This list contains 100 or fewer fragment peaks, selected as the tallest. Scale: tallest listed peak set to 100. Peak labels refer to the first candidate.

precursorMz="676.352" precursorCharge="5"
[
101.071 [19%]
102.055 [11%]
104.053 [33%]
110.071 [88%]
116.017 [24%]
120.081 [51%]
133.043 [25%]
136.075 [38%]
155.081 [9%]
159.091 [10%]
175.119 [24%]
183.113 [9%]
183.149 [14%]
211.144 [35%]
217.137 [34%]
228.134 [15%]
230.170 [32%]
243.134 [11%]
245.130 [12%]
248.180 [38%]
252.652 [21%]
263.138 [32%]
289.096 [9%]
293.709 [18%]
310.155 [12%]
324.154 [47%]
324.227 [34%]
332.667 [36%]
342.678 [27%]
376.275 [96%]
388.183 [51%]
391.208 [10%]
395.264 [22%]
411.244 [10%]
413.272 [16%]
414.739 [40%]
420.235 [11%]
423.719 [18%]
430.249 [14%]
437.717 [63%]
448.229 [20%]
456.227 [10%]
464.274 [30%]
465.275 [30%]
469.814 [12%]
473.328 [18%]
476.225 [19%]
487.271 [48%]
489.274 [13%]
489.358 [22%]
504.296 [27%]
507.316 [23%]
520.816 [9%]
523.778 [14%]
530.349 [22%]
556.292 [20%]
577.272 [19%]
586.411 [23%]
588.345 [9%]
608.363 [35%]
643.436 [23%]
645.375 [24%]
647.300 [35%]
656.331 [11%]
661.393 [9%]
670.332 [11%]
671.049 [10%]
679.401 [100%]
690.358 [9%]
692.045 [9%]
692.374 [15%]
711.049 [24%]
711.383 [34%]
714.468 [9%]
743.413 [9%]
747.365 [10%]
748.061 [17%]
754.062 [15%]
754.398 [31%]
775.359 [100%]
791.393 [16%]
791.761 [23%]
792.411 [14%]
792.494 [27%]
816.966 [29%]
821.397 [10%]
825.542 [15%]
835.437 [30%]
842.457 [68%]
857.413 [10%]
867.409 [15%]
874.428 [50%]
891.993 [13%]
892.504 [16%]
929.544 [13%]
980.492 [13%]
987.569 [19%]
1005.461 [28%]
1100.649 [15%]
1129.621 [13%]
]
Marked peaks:
ion	m/z
y1+ +K[+229.1629]	376.275
y2+ +M	507.316
y3+ +T	608.363
y4+ +A	679.401
y6+ +HI	929.544
y6++	465.275
y8+ +AE	1129.621
y13++	842.457
y14++ +V	891.993
y17+++ +PGH	692.045
y18+++ +G	711.049
y19+++ +E	754.062
y20+++ +I	791.761
y21+++ +M	835.437
b2+ +[+229.1629]-EA	430.249
b3+ +G	487.271
b4+ +C[+57.0215]	647.300
b5+ +Q	775.359
b6+ +V	874.428
b7+ +M	1005.461
y4-H2O+	661.393
a5+	747.365
int AGC[+57.0215]	289.096
int PGHV	391.208
int PMNL	456.227
Imm-Q	101.071
Imm-E	102.055
Imm-M	104.053
Imm-H	110.071
Imm-C(cam)	133.043
intact tag	230.170
y17+++ isotope	692.374
y18+++ isotope	711.383
y19+++ isotope	754.398
Hits:
1) [+229.1629]-EAGC[+57.0215]QVMIEGPGHVPMNLVAEHIATMK[+229.1629] (confidence 0.99)
PTMs: a TMT 6/10/11-plex tag on the N-terminus, carbamidomethylation on C4 and a TMT 6/10/11-plex tag on K27; Calculated mass: 3376.7170 Da; Matched intensity: 44%; Bonds covered: 17 of 26; Neutral mass: 3376.724 Da; Order taken from the database: E1-A2, P11-H13, P15-V19, A20-E21, H22-I23

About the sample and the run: Sample: Oceanidesulfovibrio marinus. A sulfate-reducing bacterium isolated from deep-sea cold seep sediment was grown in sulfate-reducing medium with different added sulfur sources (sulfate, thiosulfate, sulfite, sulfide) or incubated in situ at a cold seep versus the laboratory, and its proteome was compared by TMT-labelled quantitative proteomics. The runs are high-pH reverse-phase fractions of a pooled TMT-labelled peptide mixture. Conditions of this sample: run type: fraction series; strain: CS1; material: cells. Proteins were subjected to digestion with trypsin. Acquired on Q Exactive Plus with HCD.